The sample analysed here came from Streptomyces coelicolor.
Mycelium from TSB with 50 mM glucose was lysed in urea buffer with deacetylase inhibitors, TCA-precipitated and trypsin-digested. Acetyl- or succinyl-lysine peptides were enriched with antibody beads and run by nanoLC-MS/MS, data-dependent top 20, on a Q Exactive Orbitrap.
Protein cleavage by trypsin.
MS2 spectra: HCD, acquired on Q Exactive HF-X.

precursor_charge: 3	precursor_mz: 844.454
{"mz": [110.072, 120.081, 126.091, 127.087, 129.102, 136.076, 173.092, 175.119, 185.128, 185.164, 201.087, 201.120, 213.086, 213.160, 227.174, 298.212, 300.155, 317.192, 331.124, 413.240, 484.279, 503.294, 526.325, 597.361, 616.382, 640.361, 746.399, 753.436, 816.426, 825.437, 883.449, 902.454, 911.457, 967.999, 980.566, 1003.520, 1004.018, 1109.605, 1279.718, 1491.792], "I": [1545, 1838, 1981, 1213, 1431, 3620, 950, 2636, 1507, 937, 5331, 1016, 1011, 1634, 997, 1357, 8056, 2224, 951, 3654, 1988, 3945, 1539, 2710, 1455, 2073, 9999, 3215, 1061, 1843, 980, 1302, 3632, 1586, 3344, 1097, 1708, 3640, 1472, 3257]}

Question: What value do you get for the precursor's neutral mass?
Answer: 2530.340 Da, i.e. (m/z − 1.00728) × 3.

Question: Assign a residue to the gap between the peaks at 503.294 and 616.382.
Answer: Taking the difference yields 113.088, in agreement with leucine or isoleucine (L/I), residue mass 113.084.

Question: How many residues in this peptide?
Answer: Peptide length = 25 residues.

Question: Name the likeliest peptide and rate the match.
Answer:
- AEVLLALGDGTPDGIEGK[Acetyl]HISVAAR, secure

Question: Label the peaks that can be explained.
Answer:
746.399  y14++
300.155  b3
201.087  b2
503.294  y5
413.240  b4
1109.605  y10
911.457  y18++
980.566  y9
1491.792  y14
753.436  y7
597.361  b6
175.119  y1
317.192  y3
640.361  y12++
126.091  imm K(ac)-NH3
825.437  y16++
1004.018  y20++ 13C
213.160  internal-VL
967.999  y19++
110.072  imm H
526.325  b5
185.128  internal-LA
1279.718  y12
616.382  y6
298.212  internal-LLA
902.454  y18-H2O++
1003.520  y20++
816.426  y16-H2O++
213.086  internal-PD
227.174  internal-LL
331.124  internal-GDGT
173.092  a2
185.164  internal-VL-CO